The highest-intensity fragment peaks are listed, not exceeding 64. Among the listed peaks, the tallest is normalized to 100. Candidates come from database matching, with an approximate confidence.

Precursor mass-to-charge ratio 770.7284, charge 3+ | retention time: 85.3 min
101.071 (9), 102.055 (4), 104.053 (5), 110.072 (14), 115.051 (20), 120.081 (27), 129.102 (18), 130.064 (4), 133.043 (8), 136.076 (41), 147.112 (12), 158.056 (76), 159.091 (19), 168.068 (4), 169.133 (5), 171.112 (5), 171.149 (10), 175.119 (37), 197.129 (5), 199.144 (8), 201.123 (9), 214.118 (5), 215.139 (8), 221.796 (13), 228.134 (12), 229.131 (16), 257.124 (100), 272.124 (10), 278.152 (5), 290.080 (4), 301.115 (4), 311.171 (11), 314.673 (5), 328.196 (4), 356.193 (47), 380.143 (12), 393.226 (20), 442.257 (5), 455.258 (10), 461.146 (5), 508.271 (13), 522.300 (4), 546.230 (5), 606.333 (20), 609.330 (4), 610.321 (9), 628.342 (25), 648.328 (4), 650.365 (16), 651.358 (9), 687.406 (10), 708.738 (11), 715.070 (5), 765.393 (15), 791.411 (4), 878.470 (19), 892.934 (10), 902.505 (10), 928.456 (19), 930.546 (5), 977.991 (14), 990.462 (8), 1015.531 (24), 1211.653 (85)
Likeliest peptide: (carb)-NVVVAC(cam)ENGLPVHLDQSIFR (99%)
Elemental formula: C100H160N30O31S
Calculated monoisotopic mass: 2309.1587 Da
Protein match: Angiogenin (ANG, P03950)
Position in protein: 126-145
Fragment annotation:
imm(Q): 101.071
imm(E): 102.055
imm(H): 110.072
imm(F): 120.081
imm(C(cam)): 133.043
b1: 158.056
internal PV-CO: 169.133
internal VA: 171.112
internal VV-CO: 171.149
y1: 175.119
internal PV: 197.129
internal VV: 199.144
internal SI: 201.123
a2: 229.131
b2: 257.124
internal C(cam)E: 290.080
internal ENG: 301.115
a3: 328.196
b3: 356.193
b4: 455.258
internal C(cam)ENG: 461.146
y8++: 508.271
y4: 522.300
y10++: 606.333
y5: 650.365
y6: 765.393
y7: 878.470
y15++: 892.934
y16++: 928.456
y17++: 977.991
y8: 1015.531
y10: 1211.653

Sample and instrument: The sample is from Homo sapiens. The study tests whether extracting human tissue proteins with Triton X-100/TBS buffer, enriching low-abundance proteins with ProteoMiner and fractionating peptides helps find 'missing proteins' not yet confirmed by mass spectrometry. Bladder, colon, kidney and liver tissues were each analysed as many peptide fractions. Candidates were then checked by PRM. Sample conditions: material: liver tissue; method: LC-MS/MS, Q Exactive HF. The proteins were cleaved with trypsin. Fragmentation method: HCD.